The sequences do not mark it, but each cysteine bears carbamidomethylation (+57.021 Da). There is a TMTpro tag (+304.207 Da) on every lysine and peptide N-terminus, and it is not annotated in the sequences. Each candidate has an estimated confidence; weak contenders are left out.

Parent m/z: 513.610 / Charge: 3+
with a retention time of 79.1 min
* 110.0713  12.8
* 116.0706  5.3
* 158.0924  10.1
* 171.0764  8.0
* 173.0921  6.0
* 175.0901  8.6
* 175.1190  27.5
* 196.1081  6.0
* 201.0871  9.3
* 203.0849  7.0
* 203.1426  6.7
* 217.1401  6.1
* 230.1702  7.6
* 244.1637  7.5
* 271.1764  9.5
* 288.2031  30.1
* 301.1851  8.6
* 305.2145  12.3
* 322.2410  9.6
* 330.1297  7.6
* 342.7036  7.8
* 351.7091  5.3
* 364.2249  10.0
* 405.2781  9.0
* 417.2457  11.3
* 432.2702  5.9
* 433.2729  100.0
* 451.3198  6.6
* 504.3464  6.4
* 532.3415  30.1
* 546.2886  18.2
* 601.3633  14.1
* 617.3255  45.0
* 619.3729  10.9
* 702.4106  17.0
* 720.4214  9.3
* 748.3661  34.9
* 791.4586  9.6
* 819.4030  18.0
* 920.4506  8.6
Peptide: QVSTAMAEEIR
Probability: 99%
Modified residues: only the fixed ones; Theoretical neutral mass: 1537.8095 Da; Explained intensity: 81%; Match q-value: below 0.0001; Taxon: Homo sapiens; Measured neutral mass: 1537.808 Da; Residues whose order the peaks leave open: none
Assigned peaks: {"b1": 433.2729, "y5": 617.3255, "y6": 748.3661, "y2": 288.2031, "b2": 532.3415, "y1": 175.1190, "y4": 546.2886, "y7": 819.4030, "b4-H2O": 702.4106, "b3-H2O": 601.3633, "intact tag": 305.2145, "y3": 417.2457, "b3": 619.3729, "y1-NH3": 158.0924, "b5": 791.4586, "y2-NH3": 271.1764, "b4": 720.4214, "internal AE": 201.0871, "a1": 405.2781, "y8": 920.4506, "internal AM-CO": 175.0901, "internal AEE": 330.1297, "internal AM": 203.0849, "a2": 504.3464, "internal TA": 173.0921}

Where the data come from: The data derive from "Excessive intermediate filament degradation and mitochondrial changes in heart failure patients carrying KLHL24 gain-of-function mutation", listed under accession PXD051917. organism=Homo sapiens. Proteins were cut into peptides with trypsin. The instrument was Orbitrap Exploris 480, and the fragmentation method was HCD.